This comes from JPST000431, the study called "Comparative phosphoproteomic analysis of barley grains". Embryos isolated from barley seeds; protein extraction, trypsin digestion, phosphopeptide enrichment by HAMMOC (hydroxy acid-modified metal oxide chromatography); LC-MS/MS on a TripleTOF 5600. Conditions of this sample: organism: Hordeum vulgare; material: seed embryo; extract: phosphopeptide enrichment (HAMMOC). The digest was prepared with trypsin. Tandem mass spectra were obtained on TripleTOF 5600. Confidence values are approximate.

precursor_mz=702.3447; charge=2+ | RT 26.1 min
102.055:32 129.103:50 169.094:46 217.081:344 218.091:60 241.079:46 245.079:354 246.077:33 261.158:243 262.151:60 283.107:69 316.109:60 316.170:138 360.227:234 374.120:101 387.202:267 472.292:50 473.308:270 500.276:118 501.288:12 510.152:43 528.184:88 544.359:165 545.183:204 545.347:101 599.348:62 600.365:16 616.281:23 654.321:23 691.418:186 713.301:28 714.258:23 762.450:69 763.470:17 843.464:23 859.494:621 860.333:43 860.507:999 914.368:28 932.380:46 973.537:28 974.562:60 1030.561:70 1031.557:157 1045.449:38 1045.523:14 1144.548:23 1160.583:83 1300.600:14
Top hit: DEEGNPAFAIVNK (95%)
Modifications: none | Molecular formula: C61H94N16O22 | Error: +1.4 ppm | Bonds covered: 10 of 12 | Order not shown by the fragments: D1-E2, N12-K13
Peak assignments: 859.494 (y_8), 245.079 (b_2), 217.081 (a_2), 473.308 (y_4), 387.202 (internal PAFA), 261.158 (y_2), 360.227 (y_3), 545.183 (b_5), 691.418 (y_6), 374.120 (b_3), 1030.561 (y_10), 762.450 (y_7), 129.103 (y_1-H2O), 860.333 (b_8), 102.055 (E immonium), 973.537 (y_9), 914.368 (b_9-NH3)